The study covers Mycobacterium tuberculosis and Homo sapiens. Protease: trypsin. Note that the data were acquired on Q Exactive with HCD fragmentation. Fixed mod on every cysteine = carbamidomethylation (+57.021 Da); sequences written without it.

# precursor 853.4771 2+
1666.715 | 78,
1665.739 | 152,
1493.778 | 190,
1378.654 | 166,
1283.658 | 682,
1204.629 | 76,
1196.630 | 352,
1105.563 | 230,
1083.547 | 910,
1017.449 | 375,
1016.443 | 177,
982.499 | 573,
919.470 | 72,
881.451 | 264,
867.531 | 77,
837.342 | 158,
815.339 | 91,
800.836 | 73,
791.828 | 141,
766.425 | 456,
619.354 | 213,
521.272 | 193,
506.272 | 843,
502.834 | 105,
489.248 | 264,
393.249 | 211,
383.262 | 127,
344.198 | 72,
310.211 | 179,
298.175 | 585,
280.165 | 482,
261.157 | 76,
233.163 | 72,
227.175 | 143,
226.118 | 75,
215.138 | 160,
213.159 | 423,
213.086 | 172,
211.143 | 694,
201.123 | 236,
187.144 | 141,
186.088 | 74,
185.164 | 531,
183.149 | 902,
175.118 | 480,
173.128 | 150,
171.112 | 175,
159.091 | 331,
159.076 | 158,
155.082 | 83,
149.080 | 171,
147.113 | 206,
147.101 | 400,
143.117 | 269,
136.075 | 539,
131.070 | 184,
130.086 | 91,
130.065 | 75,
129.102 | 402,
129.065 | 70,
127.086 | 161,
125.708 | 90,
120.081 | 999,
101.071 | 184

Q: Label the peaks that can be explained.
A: 175.118 -> y1 | 506.272 -> y4 | 619.354 -> y5 | 766.425 -> y6 | 881.451 -> y7 | 982.499 -> y8 | 1083.547 -> y9 | 1196.630 -> y10 | 1283.658 -> y11 | 213.159 -> b2 | 310.211 -> b3 | 489.248 -> y4-NH3 | 185.164 -> a2 | 173.128 -> internal-LS-CO | 183.149 -> internal-LP-CO | 187.144 -> internal-IT-CO | 201.123 -> internal-LS | 211.143 -> internal-LP | 215.138 -> internal-IT | 233.163 -> internal-FI-CO | 261.157 -> internal-FI | 280.165 -> internal-PLS-H2O | 298.175 -> internal-PLS | 120.081 -> imm. F

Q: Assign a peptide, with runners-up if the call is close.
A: VLPLSITTDFIPSFR
Assignment confidence: 0.99